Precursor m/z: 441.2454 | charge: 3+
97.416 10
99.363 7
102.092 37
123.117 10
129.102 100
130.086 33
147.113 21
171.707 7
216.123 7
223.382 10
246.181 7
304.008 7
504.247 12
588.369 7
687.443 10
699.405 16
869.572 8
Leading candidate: M[Oxidation]LKDMVDKVVK
Match probability: 0.80
Other contenders: MLKDM[Oxidation]VDKVVK (prob. 0.15)
Species: Nitrososphaera viennensis
Assignments for the first candidate:
* 129.102 = y1-H2O
* 130.086 = y1-NH3
* 147.113 = y1
* 246.181 = y2
* 504.247 = b4
* 588.369 = y5
* 687.443 = y6

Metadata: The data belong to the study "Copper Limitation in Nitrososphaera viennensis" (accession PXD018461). Sample source (organism): Nitrososphaera viennensis EN76. The sample: strain: EN76; material: cells; treatment: copper limitation (TETA chelator); time: 13 days; extract: TRIzol protein extract. Cleaved with trypsin. For these measurements the instrument was Q Exactive Plus. Multiply charged fragments may be listed at their singly charged m/z, since the data were charge-deconvoluted.